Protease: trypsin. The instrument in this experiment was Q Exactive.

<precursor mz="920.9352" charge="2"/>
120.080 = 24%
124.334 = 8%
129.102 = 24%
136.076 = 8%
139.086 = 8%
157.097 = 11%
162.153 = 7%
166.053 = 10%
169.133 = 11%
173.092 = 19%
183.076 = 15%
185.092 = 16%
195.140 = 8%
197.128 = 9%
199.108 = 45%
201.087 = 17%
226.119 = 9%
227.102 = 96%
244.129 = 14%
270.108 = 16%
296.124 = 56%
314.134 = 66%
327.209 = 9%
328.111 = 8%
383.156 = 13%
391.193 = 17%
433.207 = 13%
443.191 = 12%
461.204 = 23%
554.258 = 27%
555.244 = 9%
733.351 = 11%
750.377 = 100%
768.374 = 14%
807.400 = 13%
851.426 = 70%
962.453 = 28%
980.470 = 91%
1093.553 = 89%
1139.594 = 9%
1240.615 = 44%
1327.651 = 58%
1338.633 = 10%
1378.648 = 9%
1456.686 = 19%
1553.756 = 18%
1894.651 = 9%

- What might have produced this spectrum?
  1. EASPESFLETPVYRDT - secure

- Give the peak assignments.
  391.193 y3
554.258 y4
750.377 y6
851.426 y7
980.470 y8
1093.553 y9
1240.615 y10
1327.651 y11
1456.686 y12
1553.756 y13
201.087 b2
733.351 y6-NH3
962.453 y8-H2O
768.374 y13-H2O++
183.076 b2-H2O
270.108 b3-H2O
173.092 a2
157.097 int(SP-CO)
169.133 int(PV-CO)
185.092 int(SP)
197.128 int(PV)
199.108 int(TP)
227.102 int(PE)
296.124 int(SPE-H2O)
314.134 int(SPE)
461.204 int(PESF)
120.080 immonium F
136.076 immonium Y

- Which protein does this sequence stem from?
  Laccase abr2 (abr2, E9RBR0, Aspergillus fumigatus), residues 513 to 528.